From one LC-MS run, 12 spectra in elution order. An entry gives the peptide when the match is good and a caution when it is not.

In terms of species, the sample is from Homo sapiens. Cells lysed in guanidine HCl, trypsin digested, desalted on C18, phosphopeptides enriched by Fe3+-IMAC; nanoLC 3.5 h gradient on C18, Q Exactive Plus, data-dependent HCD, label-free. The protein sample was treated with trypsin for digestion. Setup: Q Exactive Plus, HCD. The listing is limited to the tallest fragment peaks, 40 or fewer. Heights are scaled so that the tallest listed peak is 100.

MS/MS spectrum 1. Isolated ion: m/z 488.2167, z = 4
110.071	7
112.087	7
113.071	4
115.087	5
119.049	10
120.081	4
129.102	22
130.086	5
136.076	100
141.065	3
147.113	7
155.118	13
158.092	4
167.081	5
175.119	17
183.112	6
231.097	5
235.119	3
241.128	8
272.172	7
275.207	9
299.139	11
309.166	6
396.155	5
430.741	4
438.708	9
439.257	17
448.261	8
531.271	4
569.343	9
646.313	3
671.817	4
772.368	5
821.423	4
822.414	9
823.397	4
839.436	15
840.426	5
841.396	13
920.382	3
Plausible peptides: {"YYS(+79.97)IDDNQNKTHDKK selected as M+1": "75%"}
Ion assignments:
147.113 → y1
275.207 → y2
671.817 → y11(2+)
129.102 → y1-H2O
130.086 → y1-NH3
396.155 → b3-H3PO4
299.139 → a2
110.071 → immonium H
136.076 → immonium Y

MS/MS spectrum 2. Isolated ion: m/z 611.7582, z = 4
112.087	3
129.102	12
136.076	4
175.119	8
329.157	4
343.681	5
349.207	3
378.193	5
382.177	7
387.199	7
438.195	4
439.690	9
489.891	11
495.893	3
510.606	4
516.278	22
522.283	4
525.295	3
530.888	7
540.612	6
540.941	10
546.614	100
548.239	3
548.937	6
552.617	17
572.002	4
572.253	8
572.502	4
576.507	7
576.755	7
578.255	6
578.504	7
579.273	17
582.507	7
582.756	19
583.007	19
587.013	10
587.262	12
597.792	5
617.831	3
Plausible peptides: not identified

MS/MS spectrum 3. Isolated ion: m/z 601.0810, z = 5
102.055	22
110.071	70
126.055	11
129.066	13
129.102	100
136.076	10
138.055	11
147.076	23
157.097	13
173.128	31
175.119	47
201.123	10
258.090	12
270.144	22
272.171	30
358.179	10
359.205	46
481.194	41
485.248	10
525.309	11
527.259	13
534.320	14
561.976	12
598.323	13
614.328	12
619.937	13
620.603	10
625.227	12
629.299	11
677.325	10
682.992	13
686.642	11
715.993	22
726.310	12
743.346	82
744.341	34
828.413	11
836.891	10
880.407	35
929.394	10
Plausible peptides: {"GGSRPSSNLSSLSNASERDQHHLGS(+79.97)PSR selected as M+1": "90%"}
Ion assignments:
175.119 → y1
359.205 → y3
929.394 → y16(2+)
619.937 → y16(3+)
686.642 → y18(3+)
358.179 → b4
629.299 → b7
743.346 → b8
485.248 → y5-H3PO4
598.323 → y6-H3PO4
836.891 → y15-H3PO4(2+)
880.407 → y16-H3PO4(2+)
726.310 → b8-NH3
173.128 → LS-CO internal
201.123 → LS internal
102.055 → immonium E
110.071 → immonium H

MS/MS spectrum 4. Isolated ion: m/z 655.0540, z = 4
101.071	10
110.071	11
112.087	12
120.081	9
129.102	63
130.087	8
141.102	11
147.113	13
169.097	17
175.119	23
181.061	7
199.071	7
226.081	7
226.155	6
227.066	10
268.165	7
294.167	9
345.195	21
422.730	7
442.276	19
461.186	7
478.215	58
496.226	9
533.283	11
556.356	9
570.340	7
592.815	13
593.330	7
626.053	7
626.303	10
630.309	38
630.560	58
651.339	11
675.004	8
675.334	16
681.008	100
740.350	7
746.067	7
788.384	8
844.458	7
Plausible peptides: {"RHS(+79.97)DPWGRQDQQQLDRPFNR selected as M+1": "85%"}
Ion assignments:
175.119 → y1
533.283 → y4
345.195 → y5(2+)
651.339 → y10(2+)
681.008 → y16(3+)
294.167 → b2
478.215 → b4-H3PO4
630.309 → precursor-H3PO4(4+)
740.350 → PWGRQD internal
101.071 → immonium Q
110.071 → immonium H
112.087 → immonium R-NH3
120.081 → immonium F
630.560 → precursor-H3PO4(4+) isotope

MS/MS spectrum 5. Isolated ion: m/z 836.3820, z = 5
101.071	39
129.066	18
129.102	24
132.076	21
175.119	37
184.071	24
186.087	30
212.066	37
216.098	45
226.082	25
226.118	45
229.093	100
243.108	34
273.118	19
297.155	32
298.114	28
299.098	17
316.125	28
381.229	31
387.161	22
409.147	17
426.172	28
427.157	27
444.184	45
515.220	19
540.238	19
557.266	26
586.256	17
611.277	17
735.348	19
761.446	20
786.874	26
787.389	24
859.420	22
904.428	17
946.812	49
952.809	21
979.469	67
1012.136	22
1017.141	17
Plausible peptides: {"NNSQIASGQNQPQAAAGSHQLSMGQPHNAAGPS(+79.97)PHT(+79.97)LRR selected as M+2": "30%"}
Ion assignments:
175.119 → y1
859.420 → y6
229.093 → b2
316.125 → b3
444.184 → b4
557.266 → b5
761.446 → y6-H3PO4
381.229 → y6-H3PO4(2+)
786.874 → y14-H3PO4(2+)
212.066 → b2-NH3
298.114 → b3-H2O
299.098 → b3-NH3
426.172 → b4-H2O
427.157 → b4-NH3
540.238 → b5-NH3
611.277 → b6-NH3
129.066 → AG internal
186.087 → GQ internal
216.098 → SQ internal
226.118 → QP internal
243.108 → QN internal
273.118 → SGQ internal
297.155 → PQA internal
387.161 → SGQN internal
101.071 → immonium Q

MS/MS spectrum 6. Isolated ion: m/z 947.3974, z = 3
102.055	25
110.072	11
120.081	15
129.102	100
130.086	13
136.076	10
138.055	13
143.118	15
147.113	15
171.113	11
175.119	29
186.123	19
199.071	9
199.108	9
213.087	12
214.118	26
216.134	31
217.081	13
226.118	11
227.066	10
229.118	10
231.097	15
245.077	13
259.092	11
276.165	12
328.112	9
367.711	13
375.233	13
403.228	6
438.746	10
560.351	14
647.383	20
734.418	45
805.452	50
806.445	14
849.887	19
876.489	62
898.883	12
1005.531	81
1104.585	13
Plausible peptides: {"SKFDS(+79.97)DEEEEDTENVEAASSGKVTR selected as M+1": "60%", "SKFDSDEEEEDT(+79.97)ENVEAASSGKVTR selected as M+1": "20%", "SKFDS(+79.97)DEEEEDTEN(+0.98)VEAASSGKVTR": "5%"}
Ion assignments, assuming the first:
175.119 → y1
276.165 → y2
375.233 → y3
560.351 → y5
647.383 → y6
734.418 → y7
367.711 → y7(2+)
805.452 → y8
403.228 → y8(2+)
876.489 → y9
438.746 → y9(2+)
1005.531 → y10
216.134 → b2
199.108 → b2-NH3
186.123 → GK internal
199.071 → DT-H2O internal
213.087 → TE-H2O internal
214.118 → NV internal
217.081 → DT internal
227.066 → DE-H2O internal
229.118 → VE internal
231.097 → TE internal
245.077 → DE internal
259.092 → EE internal
102.055 → immonium E
120.081 → immonium F

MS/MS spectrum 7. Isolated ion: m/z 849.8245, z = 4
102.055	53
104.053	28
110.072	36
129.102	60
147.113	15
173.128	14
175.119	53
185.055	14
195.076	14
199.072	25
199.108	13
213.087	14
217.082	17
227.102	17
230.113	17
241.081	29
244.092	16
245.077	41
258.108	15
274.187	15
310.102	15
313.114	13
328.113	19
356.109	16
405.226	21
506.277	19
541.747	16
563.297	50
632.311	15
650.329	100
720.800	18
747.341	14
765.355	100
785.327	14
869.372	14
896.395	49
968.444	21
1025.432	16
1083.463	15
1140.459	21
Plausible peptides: {"QESQQREVDQDDEENS(+79.97)EEDEMDSGTMVR selected as M+1": "35%", "QES(+79.97)QQREVDQDDEENSEEDEMDSGTMVR selected as M+1": "25%", "QESQQREVDQDDEEN(+0.98)S(+79.97)EEDEMDSGTMVR": "15%"}
Ion assignments, assuming the first:
175.119 → y1
274.187 → y2
405.226 → y3
506.277 → y4
563.297 → y5
650.329 → y6
765.355 → y7
896.395 → y8
1025.432 → y9
1140.459 → y10
258.108 → b2
747.341 → y7-H2O
241.081 → b2-NH3
328.113 → b3-NH3
869.372 → b7-NH3
968.444 → b8-NH3
1083.463 → b9-NH3
541.747 → b9-H2O(2+)
720.800 → b12-H2O(2+)
785.327 → b13-H2O(2+)
230.113 → a2
199.072 → ES-H2O internal
217.082 → ES internal
244.092 → DQ internal
245.077 → DE internal
102.055 → immonium E
104.053 → immonium M

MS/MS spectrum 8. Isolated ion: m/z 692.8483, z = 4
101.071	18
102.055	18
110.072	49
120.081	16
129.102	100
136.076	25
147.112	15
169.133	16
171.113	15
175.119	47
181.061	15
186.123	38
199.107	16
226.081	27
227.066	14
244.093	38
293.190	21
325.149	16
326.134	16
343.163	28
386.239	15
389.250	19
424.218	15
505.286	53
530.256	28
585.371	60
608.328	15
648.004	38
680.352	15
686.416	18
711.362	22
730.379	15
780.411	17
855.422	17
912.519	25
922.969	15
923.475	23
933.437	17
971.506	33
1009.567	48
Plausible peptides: {"QDVVGKTPPSTTVGSHS(+79.97)PPETPVLTR selected as M+1": "95%", "QDVVGKTPPSTTVGS(+79.97)HSPPETPVLTR selected as M+1": "5%"}
The site of the modification is ambiguous.
Ion assignments, assuming the first:
175.119 → y1
389.250 → y3
585.371 → y5
293.190 → y5(2+)
686.416 → y6
912.519 → y8
1009.567 → y9
505.286 → y9(2+)
244.093 → b2
343.163 → b3
186.123 → y3-H2O(2+)
608.328 → y11-H3PO4(2+)
680.352 → y13-H3PO4(2+)
780.411 → y15-H3PO4(2+)
971.506 → y19-H3PO4(2+)
226.081 → b2-H2O
227.066 → b2-NH3
325.149 → b3-H2O
326.134 → b3-NH3
424.218 → b4-H2O
711.362 → b7-NH3
101.071 → a1
171.113 → TP-CO internal
199.107 → TP internal
386.239 → VGKT internal
102.055 → immonium E
110.072 → immonium H

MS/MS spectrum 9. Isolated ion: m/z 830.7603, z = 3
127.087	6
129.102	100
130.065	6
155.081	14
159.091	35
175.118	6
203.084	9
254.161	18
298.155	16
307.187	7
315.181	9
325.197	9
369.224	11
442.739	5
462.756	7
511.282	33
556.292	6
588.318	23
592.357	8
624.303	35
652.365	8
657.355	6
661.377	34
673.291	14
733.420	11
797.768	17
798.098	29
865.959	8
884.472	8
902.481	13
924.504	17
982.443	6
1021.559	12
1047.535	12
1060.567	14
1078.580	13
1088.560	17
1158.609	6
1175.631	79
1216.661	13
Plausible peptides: {"RPAPAVS(+79.97)PGSWKPGPPGSPRPWK selected as M+1": "90%"}
Ion assignments:
924.504 → y8
462.756 → y8(2+)
1021.559 → y9
511.282 → y9(2+)
1078.580 → y10
1175.631 → y11
588.318 → y11(2+)
652.365 → y12(2+)
865.959 → y16(2+)
254.161 → b2
325.197 → b3
592.357 → b6
129.102 → y1-H2O
315.181 → y2-H2O
1060.567 → y10-H2O
1158.609 → y11-NH3
307.187 → b3-H2O
661.377 → b7-H3PO4
902.481 → b10-H3PO4
982.443 → b10-H2O
1088.560 → b11-H3PO4
1216.661 → b12-H3PO4
657.355 → b13-H3PO4(2+)
797.768 → precursor-H3PO4(3+)
127.087 → PG-CO internal
155.081 → PG internal
159.091 → immonium W
798.098 → precursor-H3PO4(3+) isotope

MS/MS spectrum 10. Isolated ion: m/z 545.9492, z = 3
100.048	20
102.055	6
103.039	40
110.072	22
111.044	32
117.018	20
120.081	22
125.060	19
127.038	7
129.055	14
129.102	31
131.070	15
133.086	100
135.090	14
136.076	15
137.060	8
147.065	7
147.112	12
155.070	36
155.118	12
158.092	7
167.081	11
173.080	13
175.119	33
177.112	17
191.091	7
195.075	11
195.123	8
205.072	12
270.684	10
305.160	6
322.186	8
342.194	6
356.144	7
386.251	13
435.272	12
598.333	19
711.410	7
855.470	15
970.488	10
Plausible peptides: {"RTKS(+79.97)IN(+0.98)GSLYIFR": "90%"}
Ion assignments:
175.119 → y1
322.186 → y2
435.272 → y3
598.333 → y4
711.410 → y5
855.470 → y7
970.488 → y8
386.251 → b3
158.092 → y1-NH3
305.160 → y2-NH3
342.194 → b6-H3PO4(2+)
120.081 → immonium F
136.076 → immonium Y

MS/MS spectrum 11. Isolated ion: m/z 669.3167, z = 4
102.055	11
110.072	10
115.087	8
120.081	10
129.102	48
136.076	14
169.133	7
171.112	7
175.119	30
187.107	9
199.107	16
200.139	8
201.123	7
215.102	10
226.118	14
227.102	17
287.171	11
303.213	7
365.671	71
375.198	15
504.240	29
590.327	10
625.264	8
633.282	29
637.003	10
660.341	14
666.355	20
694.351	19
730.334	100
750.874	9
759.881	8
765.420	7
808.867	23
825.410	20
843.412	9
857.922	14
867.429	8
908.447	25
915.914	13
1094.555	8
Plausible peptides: {"KASPEAAST(+79.97)PRDPIDVDLPEEAER selected as M+1": "40%", "KASPEAAS(+79.97)TPRDPIDVDLPEEAER selected as M+1": "35%", "KAS(+79.97)PEAASTPRDPIDVDLPEEAER selected as M+1": "15%"}
The site of the modification is ambiguous.
Ion assignments, assuming the first:
175.119 → y1
375.198 → y3
504.240 → y4
633.282 → y5
730.334 → y6
365.671 → y6(2+)
843.412 → y7
200.139 → b2
287.171 → b3
808.867 → b15(2+)
915.914 → b17(2+)
825.410 → b9-H3PO4
759.881 → b15-H3PO4(2+)
187.107 → DV-CO internal
199.107 → PE-CO internal
215.102 → DV internal
227.102 → PE internal
694.351 → PRDPID internal
102.055 → immonium E

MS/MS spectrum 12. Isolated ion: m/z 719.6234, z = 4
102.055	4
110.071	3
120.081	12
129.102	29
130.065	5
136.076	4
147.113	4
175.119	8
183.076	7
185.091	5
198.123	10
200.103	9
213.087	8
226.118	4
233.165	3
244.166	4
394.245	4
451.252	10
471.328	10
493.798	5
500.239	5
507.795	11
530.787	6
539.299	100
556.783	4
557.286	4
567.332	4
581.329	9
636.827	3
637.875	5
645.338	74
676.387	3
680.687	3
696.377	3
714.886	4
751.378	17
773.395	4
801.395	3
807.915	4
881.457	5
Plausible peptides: {"KS(+79.97)PRPAGPQLFLPDPDPQRGGPGPGVR selected as M+2": "90%"}
Ion assignments:
175.119 → y1
696.377 → y8
539.299 → y11(2+)
645.338 → y13(2+)
751.378 → y15(2+)
807.915 → y16(2+)
881.457 → y17(2+)
500.239 → b9(2+)
556.783 → b10(2+)
530.787 → y11-NH3(2+)
636.827 → y13-NH3(2+)
198.123 → b2-H3PO4
676.387 → b7-H3PO4
451.252 → b9-H3PO4(2+)
507.795 → b10-H3PO4(2+)
581.329 → b11-H3PO4(2+)
637.875 → b12-H3PO4(2+)
185.091 → PD-CO internal
213.087 → PD internal
226.118 → PQ internal
120.081 → immonium F
557.286 → b10(2+) isotope